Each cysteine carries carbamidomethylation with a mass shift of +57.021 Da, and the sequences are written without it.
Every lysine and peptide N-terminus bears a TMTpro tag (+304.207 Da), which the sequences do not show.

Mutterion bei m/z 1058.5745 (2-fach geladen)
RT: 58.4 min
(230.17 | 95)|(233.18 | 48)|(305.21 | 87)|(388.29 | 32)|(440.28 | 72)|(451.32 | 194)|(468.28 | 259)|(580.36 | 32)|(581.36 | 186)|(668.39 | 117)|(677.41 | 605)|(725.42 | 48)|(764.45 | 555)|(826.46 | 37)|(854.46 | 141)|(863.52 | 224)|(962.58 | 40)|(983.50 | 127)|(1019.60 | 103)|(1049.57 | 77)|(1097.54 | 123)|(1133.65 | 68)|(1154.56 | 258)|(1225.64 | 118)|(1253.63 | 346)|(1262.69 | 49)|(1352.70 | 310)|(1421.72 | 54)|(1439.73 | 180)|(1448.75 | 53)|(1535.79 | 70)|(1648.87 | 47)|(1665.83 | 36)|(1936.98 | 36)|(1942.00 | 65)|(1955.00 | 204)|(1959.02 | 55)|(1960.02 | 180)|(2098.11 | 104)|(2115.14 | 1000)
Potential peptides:
* YLSGEENGVVSPEK 99%
Modified residues: only the fixed ones | Error: -0.0 ppm | Intensity explained: 72% | Bonds covered: 13 of 13 | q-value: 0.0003 | Protein's organism: Rattus norvegicus | Observed mass: 2115.134 Da | Stretches of unproven order: none
Assignments: tag ion 305.21; a1 440.28; y1 451.32; b1 468.28; y2 580.36; b2 581.36; b3 668.39; y3 677.41; b4 725.42; y4 764.45; a5 826.46; b5 854.46; y5 863.52; y6 962.58; b6 983.50; y7 1019.60; parent-H2O 2+ 1049.57; b7 1097.54; y8 1133.65; b8 1154.56; a9 1225.64; b9 1253.63; y9 1262.69; b10 1352.70; b11-H2O 1421.72; b11 1439.73; y11 1448.75; y12 1535.79; y13 1648.87; b13 1665.83

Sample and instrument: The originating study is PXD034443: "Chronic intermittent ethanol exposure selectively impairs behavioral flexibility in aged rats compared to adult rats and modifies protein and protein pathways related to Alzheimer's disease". The sample was prepared from Rattus norvegicus. Recorded for this sample: material: hippocampus; time: young adult (8 weeks old at start); tmt mix: ethanol gavage and water gavage rats; fraction: 20. Proteolytic enzyme: trypsin. What were the spectra measured on? Q Exactive HF.